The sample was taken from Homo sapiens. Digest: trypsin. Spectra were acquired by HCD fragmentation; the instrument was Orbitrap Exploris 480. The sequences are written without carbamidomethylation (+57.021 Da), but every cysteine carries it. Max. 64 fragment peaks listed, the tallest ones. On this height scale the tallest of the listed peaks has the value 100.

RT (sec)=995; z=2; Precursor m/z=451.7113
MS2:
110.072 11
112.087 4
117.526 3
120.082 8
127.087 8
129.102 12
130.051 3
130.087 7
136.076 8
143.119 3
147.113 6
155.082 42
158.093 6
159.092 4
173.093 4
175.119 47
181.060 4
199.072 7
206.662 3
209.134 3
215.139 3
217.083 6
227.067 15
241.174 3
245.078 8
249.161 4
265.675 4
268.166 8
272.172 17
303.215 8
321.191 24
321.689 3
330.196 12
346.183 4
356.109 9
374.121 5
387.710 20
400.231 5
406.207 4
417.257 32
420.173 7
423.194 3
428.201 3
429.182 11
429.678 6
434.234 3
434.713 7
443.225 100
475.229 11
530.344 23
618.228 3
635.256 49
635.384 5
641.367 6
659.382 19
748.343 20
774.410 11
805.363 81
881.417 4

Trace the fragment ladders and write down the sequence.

The precursor ion at m/z 451.7113 carries charge 2+, so its neutral mass is 901.408 Da.

Reading from the C-terminal end, the y series starts at water plus a proton (19.018):
y1 175.119: +156.101 = R
y3 346.183: +171.064 = a gap (could be G + N, in either order)
y4 475.229: +129.046 = E
y5 635.256: +160.027 = C(+57.02)
y6 748.343: +113.087 = L/I
y7 805.363: +57.020 = G
Gap between the last y ion and the whole peptide (MH+): 97.05 = P

Start at 1.007 (a proton) and follow the b series from the N-terminus:
b2 155.082: +154.075 = a gap (could be G + P, in either order)
b3 268.166: +113.084 = L/I
b4 428.201: +160.035 = C(+57.02)

From these steps alone: PGLCE<gap 171.064>R. Each L may be isoleucine.

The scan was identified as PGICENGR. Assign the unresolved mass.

NG accounts for the 171.064 gap (calc. 171.064).
Whole peptide: calculated 901.408 Da, measured 901.408.

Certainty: 99%
Marked peaks: 112.087 Imm-R-NH3, 127.087 a2, 155.082 b2, 158.093 y1-NH3, 175.119 y1, 268.166 b3, 346.183 y3, 428.201 b4, 475.229 y4, 618.228 y5-NH3, 635.256 y5, 748.343 y6, 805.363 y7